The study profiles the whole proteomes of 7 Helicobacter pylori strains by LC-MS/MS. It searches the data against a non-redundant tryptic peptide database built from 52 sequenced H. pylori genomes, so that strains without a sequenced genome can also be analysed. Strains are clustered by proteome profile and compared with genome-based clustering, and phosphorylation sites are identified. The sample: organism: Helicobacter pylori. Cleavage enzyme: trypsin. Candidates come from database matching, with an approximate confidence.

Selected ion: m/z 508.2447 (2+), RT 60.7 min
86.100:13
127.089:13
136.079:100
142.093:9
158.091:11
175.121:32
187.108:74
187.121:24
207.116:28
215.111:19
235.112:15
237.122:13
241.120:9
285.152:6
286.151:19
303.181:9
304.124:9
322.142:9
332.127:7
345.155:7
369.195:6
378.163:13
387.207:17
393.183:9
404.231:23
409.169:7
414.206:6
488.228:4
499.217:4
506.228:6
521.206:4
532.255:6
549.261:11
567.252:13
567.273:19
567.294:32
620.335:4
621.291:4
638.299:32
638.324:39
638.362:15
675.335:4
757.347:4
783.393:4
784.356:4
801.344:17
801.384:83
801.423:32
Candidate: DVYAYTGAR [very strong, 99%]
Modifications: none
Precursor mass error: -2.2 ppm
Explained intensity: 62%
Bond coverage: 6 of 8
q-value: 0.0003
Neutral mass: 1014.475 Da
Ion assignments: [(175.121, "y(1)"), (303.181, "y(3)"), (404.231, "y(4)"), (567.294, "y(5)"), (638.324, "y(6)"), (801.384, "y(7)"), (378.163, "b(3)"), (158.091, "y(1)-17"), (286.151, "y(3)-17"), (387.207, "y(4)-17"), (621.291, "y(6)-17"), (783.393, "y(7)-18"), (784.356, "y(7)-17"), (187.108, "a(2)"), (207.116, "internal YA-28"), (235.112, "internal YA"), (322.142, "internal YTG"), (393.183, "internal AYTG"), (136.079, "imm(Y)")]